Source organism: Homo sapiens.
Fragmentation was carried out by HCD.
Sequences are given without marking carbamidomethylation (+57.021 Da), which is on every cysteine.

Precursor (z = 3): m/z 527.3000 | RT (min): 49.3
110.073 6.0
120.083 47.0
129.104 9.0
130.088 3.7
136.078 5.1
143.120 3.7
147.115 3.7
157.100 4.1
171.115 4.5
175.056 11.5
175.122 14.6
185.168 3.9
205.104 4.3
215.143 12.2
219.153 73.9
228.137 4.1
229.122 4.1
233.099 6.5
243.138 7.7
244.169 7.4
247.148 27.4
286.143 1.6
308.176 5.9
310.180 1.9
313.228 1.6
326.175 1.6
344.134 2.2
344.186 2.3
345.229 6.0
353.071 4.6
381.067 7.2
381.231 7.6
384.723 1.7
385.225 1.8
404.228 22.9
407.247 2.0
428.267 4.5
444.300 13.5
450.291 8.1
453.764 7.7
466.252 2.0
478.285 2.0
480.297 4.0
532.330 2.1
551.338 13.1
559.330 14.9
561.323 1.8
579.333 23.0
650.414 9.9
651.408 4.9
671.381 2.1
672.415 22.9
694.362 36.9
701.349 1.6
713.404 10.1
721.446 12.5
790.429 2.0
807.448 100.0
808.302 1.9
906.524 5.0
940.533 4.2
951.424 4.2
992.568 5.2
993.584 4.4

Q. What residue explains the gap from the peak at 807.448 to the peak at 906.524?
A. Taking the difference yields 99.076, in agreement with valine (V), residue mass 99.068.

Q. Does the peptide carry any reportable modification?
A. No, nothing to report.

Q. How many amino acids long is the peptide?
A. Length: 13 residues.

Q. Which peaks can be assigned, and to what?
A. y1+ 175.122, y3+ 450.291, y4+ 579.333, y5+ 694.362, y6+ 807.448, y6++ 404.228, y7+ 906.524, y7++ 453.764, y4-H2O+ 561.323, y6-NH3+ 790.429, immonium F 120.083

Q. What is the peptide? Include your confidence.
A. LPKSTFVLDEFKR (confidence 90%)

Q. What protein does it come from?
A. Elongation factor 1-gamma (EEF1G, P26641), residues 283 to 295.

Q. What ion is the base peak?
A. m/z 807.448 is identified as y6+, representing the last 6 residues (LDEFKR), charge 1+.

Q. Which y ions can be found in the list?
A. y1, y3, y4, y5, y6 and y7.

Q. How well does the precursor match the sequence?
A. The calculated m/z is 527.2996, so the error is +0.8 ppm.